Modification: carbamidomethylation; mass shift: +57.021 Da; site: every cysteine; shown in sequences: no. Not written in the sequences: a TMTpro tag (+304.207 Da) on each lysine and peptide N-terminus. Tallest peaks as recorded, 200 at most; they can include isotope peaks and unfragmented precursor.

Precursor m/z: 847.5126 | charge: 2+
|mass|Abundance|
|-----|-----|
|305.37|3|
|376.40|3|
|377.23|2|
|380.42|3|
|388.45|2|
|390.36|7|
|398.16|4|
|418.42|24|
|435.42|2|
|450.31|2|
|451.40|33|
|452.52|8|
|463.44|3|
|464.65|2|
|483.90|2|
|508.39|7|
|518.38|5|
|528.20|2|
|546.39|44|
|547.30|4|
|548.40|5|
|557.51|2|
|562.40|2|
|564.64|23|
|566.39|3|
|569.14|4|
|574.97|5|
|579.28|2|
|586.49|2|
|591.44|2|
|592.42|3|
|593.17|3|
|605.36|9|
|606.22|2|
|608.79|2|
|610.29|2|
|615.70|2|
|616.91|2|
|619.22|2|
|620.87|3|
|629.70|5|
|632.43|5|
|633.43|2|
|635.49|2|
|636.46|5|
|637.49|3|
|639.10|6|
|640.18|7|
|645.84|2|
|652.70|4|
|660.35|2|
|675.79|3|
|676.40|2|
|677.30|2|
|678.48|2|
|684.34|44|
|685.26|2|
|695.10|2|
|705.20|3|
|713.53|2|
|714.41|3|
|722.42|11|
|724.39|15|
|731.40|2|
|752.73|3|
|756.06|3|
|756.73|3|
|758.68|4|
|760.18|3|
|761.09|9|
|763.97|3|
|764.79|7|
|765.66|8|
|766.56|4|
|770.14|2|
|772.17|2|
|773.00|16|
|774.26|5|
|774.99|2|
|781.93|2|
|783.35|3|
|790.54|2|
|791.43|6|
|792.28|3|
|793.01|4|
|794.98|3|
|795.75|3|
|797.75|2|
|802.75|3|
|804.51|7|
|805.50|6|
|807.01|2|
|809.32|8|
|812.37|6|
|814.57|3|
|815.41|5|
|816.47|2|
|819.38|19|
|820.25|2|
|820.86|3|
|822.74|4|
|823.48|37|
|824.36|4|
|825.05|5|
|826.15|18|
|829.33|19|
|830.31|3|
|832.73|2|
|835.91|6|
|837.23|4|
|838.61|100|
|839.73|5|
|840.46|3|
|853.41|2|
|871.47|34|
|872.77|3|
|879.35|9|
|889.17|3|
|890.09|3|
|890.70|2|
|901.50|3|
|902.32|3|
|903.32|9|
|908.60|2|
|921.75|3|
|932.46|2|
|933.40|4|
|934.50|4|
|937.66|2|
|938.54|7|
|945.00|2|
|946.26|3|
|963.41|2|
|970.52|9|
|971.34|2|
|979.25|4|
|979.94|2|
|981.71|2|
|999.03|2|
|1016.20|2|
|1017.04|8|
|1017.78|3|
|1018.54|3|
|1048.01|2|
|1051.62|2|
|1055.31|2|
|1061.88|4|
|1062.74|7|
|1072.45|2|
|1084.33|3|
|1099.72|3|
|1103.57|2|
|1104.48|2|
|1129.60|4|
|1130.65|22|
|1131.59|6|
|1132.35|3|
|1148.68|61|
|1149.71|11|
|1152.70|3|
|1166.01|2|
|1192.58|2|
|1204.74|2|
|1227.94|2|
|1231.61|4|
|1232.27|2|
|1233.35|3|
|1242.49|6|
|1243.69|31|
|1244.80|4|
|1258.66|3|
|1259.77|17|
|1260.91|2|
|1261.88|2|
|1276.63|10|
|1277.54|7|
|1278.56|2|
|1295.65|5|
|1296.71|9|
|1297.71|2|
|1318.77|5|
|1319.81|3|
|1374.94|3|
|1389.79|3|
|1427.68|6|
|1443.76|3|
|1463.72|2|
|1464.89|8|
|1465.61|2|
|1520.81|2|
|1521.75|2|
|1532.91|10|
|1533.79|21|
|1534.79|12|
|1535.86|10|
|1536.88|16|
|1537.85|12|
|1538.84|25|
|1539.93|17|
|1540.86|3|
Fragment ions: 838.61 is precursor-H2O(2+); 1148.68 is y_7; 546.39 is b_2; 823.48 is y_4; 871.47 is b_5; 451.40 is y_1; 1243.69 is b_8; 418.42 is b_1; 564.64 is y_2; 1130.65 is b_7; 1259.77 is y_8-NH3; 724.39 is y_3; 1149.71 is y_7 iso1; 1276.63 is y_8; 970.52 is b_6; 452.52 is y_1 iso1; 1277.54 is y_8 iso1; 390.36 is a_1; 938.54 is y_5; 518.38 is a_2; 1244.80 is b_8 iso1; 824.36 is y_4 iso1; 971.34 is b_6 iso1; 1260.91 is y_8-NH3 iso1
Proposed peptide: IQPLDVCIK (0.99)
PTMs: only the fixed ones; Calculated monoisotopic mass: 1693.0094 Da; Intensity explained: 40%; Cleavages seen: 7 of 8; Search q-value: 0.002; From protein: Pogo transposable element with ZNF domain (POGZ, Q7Z3K3); Precursor neutral mass: 1693.011 Da; Stretches of unproven order: P3-L4

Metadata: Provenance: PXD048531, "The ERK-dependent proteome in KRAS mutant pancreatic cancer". Sample from Homo sapiens. Urea lysis, reduction/alkylation, LysC/trypsin digestion, TMTpro 16-plex labelling, high-pH RP fractionation (24 proteome fractions; Fe-NTA then TiO2 phosphoenrichment), nanoLC C18 120 min on Orbitrap Fusion Lumos, SPS-MS3 for proteome, HCD MS2 for phosphoproteome. The proteins underwent trypsin digestion. Instrument and fragmentation method: Orbitrap Fusion Lumos, CID. The fragment scans are low resolution (about ±0.5 m/z).